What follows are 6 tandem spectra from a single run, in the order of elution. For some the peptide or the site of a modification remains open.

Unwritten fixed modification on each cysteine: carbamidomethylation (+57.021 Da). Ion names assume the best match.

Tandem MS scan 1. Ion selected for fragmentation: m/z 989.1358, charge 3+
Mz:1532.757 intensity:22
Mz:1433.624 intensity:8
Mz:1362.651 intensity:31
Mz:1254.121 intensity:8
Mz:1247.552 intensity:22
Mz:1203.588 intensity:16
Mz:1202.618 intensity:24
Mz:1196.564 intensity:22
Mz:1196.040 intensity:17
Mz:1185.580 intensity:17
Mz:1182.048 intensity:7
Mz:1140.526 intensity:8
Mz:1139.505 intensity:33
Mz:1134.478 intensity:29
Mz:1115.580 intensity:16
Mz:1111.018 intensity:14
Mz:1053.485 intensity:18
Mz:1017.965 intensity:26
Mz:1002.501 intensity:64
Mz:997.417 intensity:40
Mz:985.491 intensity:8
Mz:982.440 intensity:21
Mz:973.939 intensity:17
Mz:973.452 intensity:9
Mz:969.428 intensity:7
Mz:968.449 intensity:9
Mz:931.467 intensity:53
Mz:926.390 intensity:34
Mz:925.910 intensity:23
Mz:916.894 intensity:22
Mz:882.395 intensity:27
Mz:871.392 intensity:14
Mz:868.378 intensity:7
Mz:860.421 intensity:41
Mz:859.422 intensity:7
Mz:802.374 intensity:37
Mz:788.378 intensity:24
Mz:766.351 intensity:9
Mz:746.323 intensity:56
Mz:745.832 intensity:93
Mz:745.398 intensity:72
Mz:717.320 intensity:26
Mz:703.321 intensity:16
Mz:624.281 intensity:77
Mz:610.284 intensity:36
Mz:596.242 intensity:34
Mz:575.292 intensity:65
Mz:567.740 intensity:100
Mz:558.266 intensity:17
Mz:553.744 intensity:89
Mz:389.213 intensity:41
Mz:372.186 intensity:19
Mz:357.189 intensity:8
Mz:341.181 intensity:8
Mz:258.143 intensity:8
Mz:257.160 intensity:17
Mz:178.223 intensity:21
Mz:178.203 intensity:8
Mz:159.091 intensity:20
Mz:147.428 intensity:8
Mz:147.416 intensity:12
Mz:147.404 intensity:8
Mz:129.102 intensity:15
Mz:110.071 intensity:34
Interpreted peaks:
567.740: b11++
745.832: b14++
624.281: b12++
745.398: y6+
575.292: y4+
1002.501: y9+
746.323: b14++ M+1
931.467: y8+
389.213: y3+
860.421: y7+
997.417: b10+
802.374: b15++
110.071: immonium H
926.390: b9+
596.242: b6+
1139.505: b22++
1362.651: y12+
1134.478: b11+
882.395: b16++
1017.965: b19++
717.320: b13++
1202.618: y11+
925.910: b17++
1247.552: b12+
916.894: b17-H2O++
1532.757: y14+
982.440: b18++
159.091: immonium W
372.186: y3-NH3+
1053.485: b20++
973.939: b18-NH3++
1185.580: y21++
1196.040: b23++
558.266: y4-NH3+
257.160: y2-H2O+
1115.580: y10+
129.102: y1-H2O+
1111.018: b21++
973.452: b18-H2O++
766.351: b8+
985.491: y9-NH3+
1433.624: b13+
1254.121: y22++
357.189: internal LWG
258.143: y2-NH3+
969.428: a10+
Sequences that fit:
- GGSQEHGLCAHLWGLCSLAADGIWNQK, very high, 99%
Modifications: only the fixed ones
Calculated monoisotopic mass: 2964.3759 Da

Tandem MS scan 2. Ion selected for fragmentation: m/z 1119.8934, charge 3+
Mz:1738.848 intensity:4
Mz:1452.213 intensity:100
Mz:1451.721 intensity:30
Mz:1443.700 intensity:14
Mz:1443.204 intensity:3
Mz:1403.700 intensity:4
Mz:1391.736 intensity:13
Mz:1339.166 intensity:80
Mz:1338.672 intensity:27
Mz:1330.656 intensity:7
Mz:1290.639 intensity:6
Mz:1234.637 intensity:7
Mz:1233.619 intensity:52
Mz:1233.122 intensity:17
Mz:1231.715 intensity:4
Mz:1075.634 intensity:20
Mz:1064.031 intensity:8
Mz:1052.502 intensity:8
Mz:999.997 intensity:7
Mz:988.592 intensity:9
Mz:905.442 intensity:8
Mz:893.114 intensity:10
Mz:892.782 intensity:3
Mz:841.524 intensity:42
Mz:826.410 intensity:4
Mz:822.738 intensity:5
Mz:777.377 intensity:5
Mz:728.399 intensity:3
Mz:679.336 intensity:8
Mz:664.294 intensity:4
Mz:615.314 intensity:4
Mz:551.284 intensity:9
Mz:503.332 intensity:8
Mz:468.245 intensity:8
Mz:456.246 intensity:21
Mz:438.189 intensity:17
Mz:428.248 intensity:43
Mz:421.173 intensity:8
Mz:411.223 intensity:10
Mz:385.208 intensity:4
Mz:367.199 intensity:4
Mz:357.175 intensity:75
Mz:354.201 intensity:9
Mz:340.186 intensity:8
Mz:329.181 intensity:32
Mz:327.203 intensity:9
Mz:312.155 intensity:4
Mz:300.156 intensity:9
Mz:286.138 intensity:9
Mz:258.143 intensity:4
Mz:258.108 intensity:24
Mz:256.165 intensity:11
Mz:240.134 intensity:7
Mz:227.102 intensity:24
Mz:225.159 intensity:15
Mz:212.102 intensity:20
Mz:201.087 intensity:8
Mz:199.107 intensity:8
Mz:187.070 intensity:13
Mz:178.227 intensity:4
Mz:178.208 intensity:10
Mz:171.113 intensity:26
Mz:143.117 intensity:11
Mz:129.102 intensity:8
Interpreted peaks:
1452.213: y25++ M+1
1339.166: y23++ M+1
357.175: b4+
428.248: a5+
841.524: y7+
329.181: a4+
1451.721: y25++
1338.672: y23++
171.113: b2+
258.108: internal AEG
456.246: b5+
1075.634: y9+
1233.122: y21++
1391.736: y12+
143.117: a2+
300.156: b3+
988.592: y8+
551.284: internal PNPEL
286.138: internal EGV
679.336: internal PNPELQ
503.332: y4+
340.186: internal PEL
129.102: y1-H2O+
468.245: internal PELQ
664.294: internal PEPNPE
615.314: internal PELQF
1231.715: y11+
728.399: internal PELQFI
1443.204: y25-NH3++
Sequences that fit:
- VAEGVPEPNPELQFICADCGVSFPQLSRLK, high, 90%
Modifications: only the fixed ones
Calculated monoisotopic mass: 3356.6533 Da

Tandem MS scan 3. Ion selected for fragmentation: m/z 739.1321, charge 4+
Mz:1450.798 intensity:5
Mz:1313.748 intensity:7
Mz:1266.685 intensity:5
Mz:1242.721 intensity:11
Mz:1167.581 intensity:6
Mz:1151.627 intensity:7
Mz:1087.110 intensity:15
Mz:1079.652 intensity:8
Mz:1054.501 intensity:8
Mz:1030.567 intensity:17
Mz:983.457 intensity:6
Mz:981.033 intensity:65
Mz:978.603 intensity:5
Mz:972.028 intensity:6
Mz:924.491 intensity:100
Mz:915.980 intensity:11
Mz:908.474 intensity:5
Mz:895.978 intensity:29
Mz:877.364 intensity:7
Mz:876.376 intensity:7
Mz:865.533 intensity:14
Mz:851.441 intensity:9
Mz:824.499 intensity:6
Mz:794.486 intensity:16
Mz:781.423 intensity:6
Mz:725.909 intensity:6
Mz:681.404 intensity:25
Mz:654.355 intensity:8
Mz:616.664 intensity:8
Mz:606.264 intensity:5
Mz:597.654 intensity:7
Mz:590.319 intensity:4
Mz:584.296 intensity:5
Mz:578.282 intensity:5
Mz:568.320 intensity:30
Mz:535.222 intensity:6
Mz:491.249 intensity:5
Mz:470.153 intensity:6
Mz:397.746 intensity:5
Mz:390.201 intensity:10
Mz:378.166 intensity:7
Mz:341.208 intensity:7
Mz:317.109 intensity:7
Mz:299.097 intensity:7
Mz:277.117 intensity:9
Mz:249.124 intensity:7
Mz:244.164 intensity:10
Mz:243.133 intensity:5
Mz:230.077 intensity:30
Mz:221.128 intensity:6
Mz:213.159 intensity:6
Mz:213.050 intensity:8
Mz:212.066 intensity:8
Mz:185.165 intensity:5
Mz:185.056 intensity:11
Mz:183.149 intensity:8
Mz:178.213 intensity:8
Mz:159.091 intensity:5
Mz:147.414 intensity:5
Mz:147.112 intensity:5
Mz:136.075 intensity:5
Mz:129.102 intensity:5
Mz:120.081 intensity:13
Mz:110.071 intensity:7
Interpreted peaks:
924.491: y17++
981.033: y18++
568.320: y5+
230.077: b2+
895.978: y16++
681.404: y6+
1030.567: y19++
794.486: y7+
1087.110: y20++
865.533: y8+
120.081: immonium F
915.980: y17-NH3++
1242.721: y11+
390.201: internal FEL
277.117: internal FE
616.664: y17+++
654.355: y18+++
213.050: b2-NH3+
212.066: b2-H2O+
1079.652: y10+
378.166: internal TFE
1313.748: y12+
341.208: y6++
1151.627: y21++
876.376: b8-H2O+
110.071: immonium H
877.364: b8-NH3+
249.124: internal TF
299.097: b3-H2O+
597.654: y16+++
317.109: b3+
213.159: internal LV
972.028: y18-H2O++
781.423: y14-NH3++
725.909: y13++
221.128: internal TF-CO
136.075: immonium Y
397.746: y7++
129.102: y1-H2O+
147.112: y1+
1266.685: y23-H2O++
491.249: internal TFEL
978.603: y9+
185.165: internal LV-CO
243.133: internal EL
1450.798: y13+
Sequences that fit:
- DNSSTFELVLGPDQHAYTLALLGNHLK, very high, 99%
Modifications: none
Calculated monoisotopic mass: 2952.4981 Da

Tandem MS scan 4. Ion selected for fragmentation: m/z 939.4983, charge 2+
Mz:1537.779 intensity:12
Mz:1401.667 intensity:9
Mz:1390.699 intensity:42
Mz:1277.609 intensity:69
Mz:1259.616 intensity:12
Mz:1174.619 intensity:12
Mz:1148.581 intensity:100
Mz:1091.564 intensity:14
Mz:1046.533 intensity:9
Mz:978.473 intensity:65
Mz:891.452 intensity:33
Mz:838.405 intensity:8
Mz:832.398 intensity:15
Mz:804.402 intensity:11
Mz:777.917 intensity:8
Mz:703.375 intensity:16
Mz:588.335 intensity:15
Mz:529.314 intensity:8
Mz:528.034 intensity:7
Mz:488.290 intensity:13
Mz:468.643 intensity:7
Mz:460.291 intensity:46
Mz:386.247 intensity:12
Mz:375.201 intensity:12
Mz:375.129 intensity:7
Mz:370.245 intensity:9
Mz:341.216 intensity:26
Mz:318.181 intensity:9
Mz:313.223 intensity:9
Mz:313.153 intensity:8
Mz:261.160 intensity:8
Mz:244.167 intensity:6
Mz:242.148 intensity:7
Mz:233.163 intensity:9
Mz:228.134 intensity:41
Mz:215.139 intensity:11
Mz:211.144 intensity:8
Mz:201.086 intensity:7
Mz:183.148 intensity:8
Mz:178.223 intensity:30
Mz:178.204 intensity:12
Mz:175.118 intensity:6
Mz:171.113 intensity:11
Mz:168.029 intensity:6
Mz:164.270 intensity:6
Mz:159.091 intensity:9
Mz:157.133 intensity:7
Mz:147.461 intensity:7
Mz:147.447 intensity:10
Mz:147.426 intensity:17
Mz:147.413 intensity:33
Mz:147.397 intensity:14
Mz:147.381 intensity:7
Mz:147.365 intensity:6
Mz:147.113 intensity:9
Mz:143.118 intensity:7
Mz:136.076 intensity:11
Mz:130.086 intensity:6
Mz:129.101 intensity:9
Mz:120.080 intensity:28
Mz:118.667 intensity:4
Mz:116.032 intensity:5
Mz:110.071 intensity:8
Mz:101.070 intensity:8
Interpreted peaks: -
Sequences that fit: no reliable match

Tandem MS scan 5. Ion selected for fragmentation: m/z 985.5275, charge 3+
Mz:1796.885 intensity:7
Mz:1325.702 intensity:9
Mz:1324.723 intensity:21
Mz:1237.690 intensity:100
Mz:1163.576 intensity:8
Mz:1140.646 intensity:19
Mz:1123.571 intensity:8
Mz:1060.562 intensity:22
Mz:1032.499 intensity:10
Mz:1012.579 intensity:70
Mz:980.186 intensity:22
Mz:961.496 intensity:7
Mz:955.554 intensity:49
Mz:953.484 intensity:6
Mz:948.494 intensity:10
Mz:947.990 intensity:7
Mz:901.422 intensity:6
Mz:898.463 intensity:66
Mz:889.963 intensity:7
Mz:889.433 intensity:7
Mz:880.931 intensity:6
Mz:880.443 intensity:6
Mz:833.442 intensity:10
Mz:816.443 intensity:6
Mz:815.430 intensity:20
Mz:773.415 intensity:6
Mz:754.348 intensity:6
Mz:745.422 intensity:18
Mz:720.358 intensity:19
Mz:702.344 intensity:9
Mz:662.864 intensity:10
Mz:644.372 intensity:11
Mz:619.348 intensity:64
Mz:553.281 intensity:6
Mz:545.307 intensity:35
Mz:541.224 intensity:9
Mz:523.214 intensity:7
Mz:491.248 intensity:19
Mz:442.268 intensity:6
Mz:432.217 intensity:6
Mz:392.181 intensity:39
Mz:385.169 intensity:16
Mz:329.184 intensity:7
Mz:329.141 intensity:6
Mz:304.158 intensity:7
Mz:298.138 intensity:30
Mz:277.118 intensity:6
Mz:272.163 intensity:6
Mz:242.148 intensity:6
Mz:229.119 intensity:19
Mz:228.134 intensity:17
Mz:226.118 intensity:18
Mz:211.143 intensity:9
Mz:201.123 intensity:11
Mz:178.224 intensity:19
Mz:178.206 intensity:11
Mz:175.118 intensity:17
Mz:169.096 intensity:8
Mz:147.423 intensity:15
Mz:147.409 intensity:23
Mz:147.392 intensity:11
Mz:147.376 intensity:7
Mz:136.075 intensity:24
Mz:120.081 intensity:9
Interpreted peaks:
1237.690: y11+
1012.579: y9+
898.463: y17++
619.348: y11++
955.554: y8+
392.181: b3+
545.307: y4+
298.138: internal PAE
136.075: immonium Y
1060.562: b9+
1324.723: y12+
815.430: b7-H2O+
720.358: b6+
229.119: b2+
1140.646: y10+
491.248: b4+
745.422: y6+
226.118: internal PQ
228.134: internal VQ
175.118: y1+
385.169: internal PAES
644.372: y5+
201.123: a2+
833.442: b7+
662.864: y12++
948.494: y18++ M+1
702.344: b6-H2O+
211.143: internal PL
169.096: internal PA
889.963: y17-NH3++
961.496: b8+
1796.885: b17-H2O+
329.184: internal VQT
304.158: y2+
947.990: y18++
442.268: internal VQTL
242.148: internal LQ
816.443: b7-H2O+ M+1
432.217: y3+
Sequences that fit:
- DLYVQTLQVVPAESSSPQGPLTVLQER, high, 90%
Modifications: none
Calculated monoisotopic mass: 2953.5397 Da

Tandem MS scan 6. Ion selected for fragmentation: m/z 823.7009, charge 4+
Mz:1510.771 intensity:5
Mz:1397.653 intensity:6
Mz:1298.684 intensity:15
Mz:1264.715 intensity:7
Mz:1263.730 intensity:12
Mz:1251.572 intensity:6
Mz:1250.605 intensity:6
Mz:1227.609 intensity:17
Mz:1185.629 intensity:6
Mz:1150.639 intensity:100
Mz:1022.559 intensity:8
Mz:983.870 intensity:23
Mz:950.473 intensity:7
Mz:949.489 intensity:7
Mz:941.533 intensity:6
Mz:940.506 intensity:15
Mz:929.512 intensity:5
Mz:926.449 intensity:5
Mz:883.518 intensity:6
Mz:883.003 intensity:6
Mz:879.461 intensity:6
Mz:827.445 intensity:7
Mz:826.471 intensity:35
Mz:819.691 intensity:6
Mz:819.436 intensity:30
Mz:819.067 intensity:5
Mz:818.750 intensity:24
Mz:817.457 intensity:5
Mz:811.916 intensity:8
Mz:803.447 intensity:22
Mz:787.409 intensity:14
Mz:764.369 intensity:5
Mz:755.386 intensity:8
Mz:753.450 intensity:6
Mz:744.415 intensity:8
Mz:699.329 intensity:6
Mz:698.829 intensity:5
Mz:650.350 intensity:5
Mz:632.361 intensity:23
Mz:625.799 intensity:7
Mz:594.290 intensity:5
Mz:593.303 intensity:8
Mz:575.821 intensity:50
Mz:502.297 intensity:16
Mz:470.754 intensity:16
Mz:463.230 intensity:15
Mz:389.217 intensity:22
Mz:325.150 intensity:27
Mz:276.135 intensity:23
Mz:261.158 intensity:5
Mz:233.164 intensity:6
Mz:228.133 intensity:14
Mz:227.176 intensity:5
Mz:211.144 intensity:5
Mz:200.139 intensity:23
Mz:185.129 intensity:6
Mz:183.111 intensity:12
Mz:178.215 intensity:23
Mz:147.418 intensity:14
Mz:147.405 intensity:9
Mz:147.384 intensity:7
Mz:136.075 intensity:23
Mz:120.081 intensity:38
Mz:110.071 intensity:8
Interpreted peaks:
1150.639: y10+
575.821: y10++
120.081: immonium F
826.471: y14++
819.436: prec-NH3++++
325.150: b3-H2O+
200.139: a2+
632.361: y11++
276.135: internal FQ
983.870: y26+++
389.217: internal IFQ
803.447: y7+
502.297: y13+++
470.754: y8++
940.506: y8+
228.133: b2+
787.409: b7+
1263.730: y11+
110.071: immonium H
811.916: b15-H2O++
744.415: y13-NH3++
755.386: b14-H2O++
1264.715: y11+ M+1
949.489: b17-H2O++
625.799: b12-NH3++
1250.605: b12-NH3+
883.518: y15++ M+1
1397.653: b13-NH3+
699.329: b13-NH3++
819.691: prec-NH3++++ M+1
883.003: y15++
233.164: internal FL-CO
698.829: b13-H2O++
650.350: b6+
227.176: internal LI
211.144: internal PL
261.158: internal FL
764.369: b14++
817.457: y14-H2O++
1510.771: b27++
Sequences that fit:
- QVDPPLHGPPNDFLIFQIIPLHSLSIMPR, high, 90%
Modifications: none
Calculated monoisotopic mass: 3290.7638 Da

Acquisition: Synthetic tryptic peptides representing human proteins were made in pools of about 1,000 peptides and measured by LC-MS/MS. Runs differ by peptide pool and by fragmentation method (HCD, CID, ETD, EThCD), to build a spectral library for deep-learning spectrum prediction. Conditions of this sample: run type: standard; material: synthetic tryptic peptide pool. The fragmentation method was HCD, and the measurements were made on Orbitrap Fusion ETD. Origin: chemical peptide synthesis.